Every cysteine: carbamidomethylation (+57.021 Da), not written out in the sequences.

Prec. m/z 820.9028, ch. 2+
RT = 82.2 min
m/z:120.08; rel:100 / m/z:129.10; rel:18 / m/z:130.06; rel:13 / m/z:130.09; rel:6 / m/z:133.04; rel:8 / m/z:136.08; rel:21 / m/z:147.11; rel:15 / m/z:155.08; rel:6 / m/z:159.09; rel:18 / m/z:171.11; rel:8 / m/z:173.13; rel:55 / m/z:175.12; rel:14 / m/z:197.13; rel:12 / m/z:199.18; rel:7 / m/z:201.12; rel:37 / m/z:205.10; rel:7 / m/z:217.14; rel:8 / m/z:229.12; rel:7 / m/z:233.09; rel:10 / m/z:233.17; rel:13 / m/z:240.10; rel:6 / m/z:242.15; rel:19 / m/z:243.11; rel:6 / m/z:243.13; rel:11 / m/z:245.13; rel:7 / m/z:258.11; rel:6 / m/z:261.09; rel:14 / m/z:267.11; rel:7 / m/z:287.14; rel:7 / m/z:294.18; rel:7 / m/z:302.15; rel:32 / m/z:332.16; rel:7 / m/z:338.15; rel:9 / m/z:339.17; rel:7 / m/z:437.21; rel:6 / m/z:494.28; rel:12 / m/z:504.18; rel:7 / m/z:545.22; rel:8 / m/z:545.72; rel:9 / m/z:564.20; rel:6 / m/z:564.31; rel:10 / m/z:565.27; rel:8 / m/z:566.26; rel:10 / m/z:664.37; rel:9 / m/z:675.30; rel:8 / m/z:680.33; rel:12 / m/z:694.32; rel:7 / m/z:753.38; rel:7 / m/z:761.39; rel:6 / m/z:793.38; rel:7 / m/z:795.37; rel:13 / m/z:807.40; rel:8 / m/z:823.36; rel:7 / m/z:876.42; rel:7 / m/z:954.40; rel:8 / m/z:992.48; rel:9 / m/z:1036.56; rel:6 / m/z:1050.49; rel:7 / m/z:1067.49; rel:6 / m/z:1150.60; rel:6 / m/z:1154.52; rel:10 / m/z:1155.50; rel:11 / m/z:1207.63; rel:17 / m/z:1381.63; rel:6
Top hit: SLMEQDIAHELNQL [fairly high, 90%]
Modified residues: none
Precursor mass error: +2.1 ppm
Share of listed intensity explained: 21%
Backbone bonds with an ion: 5 of 13
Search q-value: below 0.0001
Organism: Ovis aries
Precursor neutral mass: 1639.791 Da
Peak labels: 753.38 y6 | 201.12 b2 | 332.16 b3 | 1154.52 b10 | 1381.63 b12 | 242.15 y2-H2O | 243.13 y2-NH3 | 807.40 y7-NH3 | 173.13 a2

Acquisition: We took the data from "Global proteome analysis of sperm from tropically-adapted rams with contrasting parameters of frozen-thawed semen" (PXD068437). The sample under study is from Ovis aries. Label-free shotgun proteomics of sperm from tropically adapted hair rams classified as high or low semen freezability based on the loss of post-thaw motility. Each ram contributed two pooled sperm samples, from odd- and even-numbered collection days, each run in technical duplicate. The aim was to find proteins linked to sperm cryotolerance. Recorded for this sample: strain: hair sheep. For digestion, trypsin was used. Which instrument? Q Exactive Plus.